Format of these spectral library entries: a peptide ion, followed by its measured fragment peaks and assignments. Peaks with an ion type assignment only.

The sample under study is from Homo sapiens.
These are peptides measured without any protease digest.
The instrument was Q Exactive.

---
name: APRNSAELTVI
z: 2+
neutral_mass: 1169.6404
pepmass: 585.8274
productMz: [132.10, 141.10, 173.13, 201.12, 231.17, 254.16, 363.68, 597.31, 655.32, 698.36, 726.35, 811.45, 839.44, 912.49, 922.48, 940.48, 1011.56, 1039.55]
i: [6, 2, 3, 4, 10, 3, 6, 5, 4, 2, 38, 3, 34, 8, 100, 48, 6, 12]
ann: ["y(1)", "a(2)", "int. TV-28", "int. TV", "y(2)", "int. PR", "b(7)(2+)", "b(6)", "int. PRNSAE", "a(7)", "b(7)", "a(8)", "b(8)", "a(9)", "b(9)-18", "b(9)", "a(10)", "b(10)"]
Chance of being right: 0.99

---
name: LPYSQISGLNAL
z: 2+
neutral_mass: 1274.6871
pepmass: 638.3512
productMz: [132.10, 136.08, 143.12, 171.11, 183.15, 203.14, 211.14, 228.14, 261.12, 285.16, 299.17, 300.16, 356.19, 371.23, 372.19, 374.21, 443.23, 476.21, 561.30, 571.29, 589.30, 674.39, 702.38, 771.41, 789.41, 818.44, 828.43, 846.44, 931.53, 941.51, 959.52, 1073.57, 1144.60]
i: [28, 9, 6, 9, 8, 30, 7, 6, 8, 8, 8, 7, 7, 8, 8, 7, 11, 19, 9, 7, 66, 18, 46, 22, 12, 10, 44, 100, 18, 6, 31, 53, 50]
ann: ["y(1)", "immonium Y", "int. GL-28", "int. GL", "a(2)", "y(2)", "b(2)", "int. LN", "int. PY", "int. GLN", "y(3)-18", "y(3)-17", "b(3)-18", "int. ISGL", "int. SGLN", "b(3)", "b(4)-18", "int. PYSQ", "a(5)", "b(5)-18", "b(5)", "a(6)", "b(6)", "b(7)-18", "b(7)", "a(8)", "b(8)-18", "b(8)", "a(9)", "b(9)-18", "b(9)", "b(10)", "b(11)"]
Chance of being right: 0.98

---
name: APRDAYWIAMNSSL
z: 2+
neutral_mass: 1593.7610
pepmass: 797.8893
productMz: [132.10, 136.08, 159.09, 175.07, 184.07, 201.12, 202.08, 219.13, 246.09, 288.16, 306.17, 315.11, 317.13, 333.12, 402.20, 404.16, 420.21, 533.23, 534.22, 551.25, 605.26, 622.29, 645.31, 646.33, 674.32, 679.82, 789.37, 860.40, 945.49, 973.49, 1016.53, 1044.53, 1147.56, 1175.56, 1289.62, 1376.64]
i: [2, 3, 7, 4, 2, 2, 11, 8, 6, 2, 4, 2, 5, 6, 3, 2, 3, 2, 2, 3, 3, 4, 3, 2, 18, 2, 3, 58, 29, 83, 21, 100, 15, 50, 21, 12]
ann: ["y(1)", "immonium Y", "immonium W", "int. SS", "int. NS-18", "y(2)-18", "int. NS", "y(2)", "int. MN", "y(3)-18", "y(3)", "int. MNS-18", "int. AMN", "int. MNS", "y(4)-18", "int. AMNS", "y(4)", "y(5)-18", "y(5)-17", "y(5)", "y(6)-17", "y(6)", "b(11)(2+)", "a(6)", "b(6)", "b(12)-18(2+)", "precursor-17(2+)", "b(7)", "a(8)", "b(8)", "a(9)", "b(9)", "a(10)", "b(10)", "b(11)", "b(12)"]
Chance of being right: 0.99